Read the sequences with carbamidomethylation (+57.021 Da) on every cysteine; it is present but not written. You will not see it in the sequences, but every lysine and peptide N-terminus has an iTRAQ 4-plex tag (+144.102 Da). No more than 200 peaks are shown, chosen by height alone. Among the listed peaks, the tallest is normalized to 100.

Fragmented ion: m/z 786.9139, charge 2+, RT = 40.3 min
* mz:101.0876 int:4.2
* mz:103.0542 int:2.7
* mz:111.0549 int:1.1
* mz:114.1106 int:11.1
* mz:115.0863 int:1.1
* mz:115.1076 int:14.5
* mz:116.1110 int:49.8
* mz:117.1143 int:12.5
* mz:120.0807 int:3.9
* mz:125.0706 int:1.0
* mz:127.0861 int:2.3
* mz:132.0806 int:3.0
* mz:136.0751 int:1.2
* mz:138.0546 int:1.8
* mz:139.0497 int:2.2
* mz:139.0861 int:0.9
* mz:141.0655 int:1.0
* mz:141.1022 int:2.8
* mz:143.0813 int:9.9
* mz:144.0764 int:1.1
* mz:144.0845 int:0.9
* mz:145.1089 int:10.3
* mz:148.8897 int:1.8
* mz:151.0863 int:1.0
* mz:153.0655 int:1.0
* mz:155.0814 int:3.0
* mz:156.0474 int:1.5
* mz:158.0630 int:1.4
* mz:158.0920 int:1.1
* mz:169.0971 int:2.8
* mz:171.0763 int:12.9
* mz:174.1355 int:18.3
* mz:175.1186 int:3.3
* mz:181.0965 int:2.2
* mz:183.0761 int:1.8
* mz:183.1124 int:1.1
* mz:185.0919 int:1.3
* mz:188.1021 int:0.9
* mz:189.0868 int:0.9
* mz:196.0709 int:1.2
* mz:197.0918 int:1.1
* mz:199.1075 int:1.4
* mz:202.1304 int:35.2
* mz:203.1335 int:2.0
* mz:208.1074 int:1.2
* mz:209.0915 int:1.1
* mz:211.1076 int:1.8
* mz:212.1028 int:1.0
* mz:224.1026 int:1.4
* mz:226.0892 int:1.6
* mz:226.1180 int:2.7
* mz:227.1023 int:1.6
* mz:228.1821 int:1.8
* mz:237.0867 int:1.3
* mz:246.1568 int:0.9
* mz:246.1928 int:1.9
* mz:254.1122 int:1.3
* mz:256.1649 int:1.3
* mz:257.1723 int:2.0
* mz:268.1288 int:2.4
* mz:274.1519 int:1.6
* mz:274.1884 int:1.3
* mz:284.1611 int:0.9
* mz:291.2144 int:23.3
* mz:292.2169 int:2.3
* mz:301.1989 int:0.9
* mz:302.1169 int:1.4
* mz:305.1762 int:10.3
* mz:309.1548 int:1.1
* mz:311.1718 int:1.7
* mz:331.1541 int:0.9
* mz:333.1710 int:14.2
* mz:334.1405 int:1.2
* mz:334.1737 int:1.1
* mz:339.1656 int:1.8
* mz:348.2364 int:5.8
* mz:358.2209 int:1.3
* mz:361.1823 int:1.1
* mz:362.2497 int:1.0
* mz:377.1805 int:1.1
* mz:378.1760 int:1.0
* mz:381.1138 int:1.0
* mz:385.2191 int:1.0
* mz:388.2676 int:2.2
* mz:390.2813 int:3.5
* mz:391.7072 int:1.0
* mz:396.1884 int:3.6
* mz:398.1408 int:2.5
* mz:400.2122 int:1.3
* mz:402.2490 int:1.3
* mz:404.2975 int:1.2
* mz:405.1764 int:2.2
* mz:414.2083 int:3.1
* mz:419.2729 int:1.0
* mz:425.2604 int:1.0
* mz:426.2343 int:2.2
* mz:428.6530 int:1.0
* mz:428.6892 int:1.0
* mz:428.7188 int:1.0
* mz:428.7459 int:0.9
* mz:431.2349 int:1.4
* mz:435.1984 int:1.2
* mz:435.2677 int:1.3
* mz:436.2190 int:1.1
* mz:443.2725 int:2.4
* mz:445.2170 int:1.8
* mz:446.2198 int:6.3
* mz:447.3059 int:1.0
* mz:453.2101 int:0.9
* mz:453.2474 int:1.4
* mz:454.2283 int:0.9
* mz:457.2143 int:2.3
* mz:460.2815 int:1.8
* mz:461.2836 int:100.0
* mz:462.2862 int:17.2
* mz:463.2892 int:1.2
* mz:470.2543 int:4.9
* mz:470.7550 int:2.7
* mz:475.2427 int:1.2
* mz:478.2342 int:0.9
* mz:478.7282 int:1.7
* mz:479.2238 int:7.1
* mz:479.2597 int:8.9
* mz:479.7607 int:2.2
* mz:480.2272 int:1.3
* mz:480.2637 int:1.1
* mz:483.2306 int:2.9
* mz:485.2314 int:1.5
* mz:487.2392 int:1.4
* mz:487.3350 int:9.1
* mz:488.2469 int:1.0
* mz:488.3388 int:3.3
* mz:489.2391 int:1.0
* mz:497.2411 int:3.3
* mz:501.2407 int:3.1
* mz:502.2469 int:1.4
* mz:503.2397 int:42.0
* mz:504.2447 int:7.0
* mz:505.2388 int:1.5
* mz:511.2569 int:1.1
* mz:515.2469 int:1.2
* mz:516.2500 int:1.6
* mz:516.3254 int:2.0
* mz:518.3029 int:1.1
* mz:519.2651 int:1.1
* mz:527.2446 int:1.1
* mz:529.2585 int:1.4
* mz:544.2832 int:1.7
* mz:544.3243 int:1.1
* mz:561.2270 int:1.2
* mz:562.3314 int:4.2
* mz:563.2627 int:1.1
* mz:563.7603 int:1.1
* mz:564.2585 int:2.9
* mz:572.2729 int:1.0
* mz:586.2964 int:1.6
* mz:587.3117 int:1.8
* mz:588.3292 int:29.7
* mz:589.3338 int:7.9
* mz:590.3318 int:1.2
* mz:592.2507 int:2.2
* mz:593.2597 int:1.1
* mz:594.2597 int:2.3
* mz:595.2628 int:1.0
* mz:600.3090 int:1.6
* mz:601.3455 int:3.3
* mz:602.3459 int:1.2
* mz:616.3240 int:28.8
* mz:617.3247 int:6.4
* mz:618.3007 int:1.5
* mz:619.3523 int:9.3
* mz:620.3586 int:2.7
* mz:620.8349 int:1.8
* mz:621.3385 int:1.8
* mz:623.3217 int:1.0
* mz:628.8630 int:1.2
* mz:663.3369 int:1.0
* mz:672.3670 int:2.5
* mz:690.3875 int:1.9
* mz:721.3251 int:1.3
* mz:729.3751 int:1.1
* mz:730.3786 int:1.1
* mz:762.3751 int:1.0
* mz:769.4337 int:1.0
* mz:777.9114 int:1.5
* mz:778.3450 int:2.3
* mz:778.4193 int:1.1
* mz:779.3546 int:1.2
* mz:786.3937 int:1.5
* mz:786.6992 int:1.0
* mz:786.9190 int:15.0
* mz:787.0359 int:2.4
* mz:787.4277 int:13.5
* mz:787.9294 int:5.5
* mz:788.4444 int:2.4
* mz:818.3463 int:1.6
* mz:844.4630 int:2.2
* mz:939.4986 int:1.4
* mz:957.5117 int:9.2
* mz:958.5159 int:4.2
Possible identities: {"GMP(+15.99)GLP(+15.99)GPAGTP(+15.99)GK": "90%"}
Modifications: oxidation on P3, oxidation on P6 and oxidation on P12
Chemical formula: C62[13C]6H113N17[15N]2O21S
Mass error: -5.6 ppm
Intensity explained: 74%
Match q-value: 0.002
From protein: Collagen alpha-2(V) chain (COL5A2, P05997)
Residues: 1005-1018
Observed mass: 1571.813 Da
Peaks accounted for: 291.2144 -> y(1), 348.2364 -> y(2), 461.2836 -> y(3), 562.3314 -> y(4), 619.3523 -> y(5), 690.3875 -> y(6), 844.4630 -> y(8), 957.5117 -> y(9), 479.2597 -> y(9)++, 620.8349 -> y(12)++, 202.1304 -> b(1), 333.1710 -> b(2), 446.2198 -> b(3), 503.2397 -> b(4), 616.3240 -> b(5), 729.3751 -> b(6), 274.1884 -> y(1)-NH3, 443.2725 -> y(3)-H2O, 544.3243 -> y(4)-H2O, 601.3455 -> y(5)-H2O, 769.4337 -> y(7)-H2O, 385.2191 -> y(7)-H2O++, 939.4986 -> y(9)-H2O, 470.2543 -> y(9)-H2O++, 485.2314 -> b(4)-H2O, 174.1355 -> a(1), 305.1762 -> a(2), 475.2427 -> a(4), 588.3292 -> a(5), 777.9114 -> p-H2O++, 786.9190 -> p++, 127.0861 -> GP-CO internal, 141.1022 -> PA-CO internal, 143.0813 -> P(+15.99)G-CO internal, 155.0814 -> GP internal, 169.0971 -> PA internal, 171.0763 -> P(+15.99)G internal, 226.1180 -> GPA internal, 268.1288 -> P(+15.99)GP internal, 284.1611 -> P(+15.99)GL internal, 302.1169 -> MP(+15.99)G internal, 339.1656 -> P(+15.99)GPA internal, 396.1884 -> P(+15.99)GPAG internal, 454.2283 -> P(+15.99)GLP(+15.99)G internal, 145.1089 -> intact tag, 114.1106 -> reporter ion, 115.1076 -> reporter ion, 116.1110 -> reporter ion, 117.1143 -> reporter ion, 144.0845 -> P(+15.99)G-CO internal 13C, 203.1335 -> b(1) 13C, 292.2169 -> y(1) 13C, 334.1737 -> b(2) 13C, 462.2862 -> y(3) 13C, 463.2892 -> y(3) 13C2, 470.7550 -> y(9)-H2O++ 13C, 479.7607 -> y(9)++ 13C, 480.2637 -> y(9)++ 13C2, 504.2447 -> b(4) 13C, 589.3338 -> a(5) 13C, 590.3318 -> a(5) 13C2, 602.3459 -> y(5)-H2O 13C, 617.3247 -> b(5) 13C, 620.3586 -> y(5) 13C, 621.3385 -> y(12)++ 13C, 778.4193 -> p-H2O++ 13C, 787.4277 -> p++ 13C, 787.9294 -> p++ 13C2, 958.5159 -> y(9) 13C

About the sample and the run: The specimen is from Homo sapiens. Sample conditions: material: brain vessel tissue; groups in itraq mix: control and three intracranial aneurysm subgroups (pooled). Cleavage enzyme: trypsin. The measurements used LTQ Orbitrap as the mass spectrometer and HCD for fragmentation.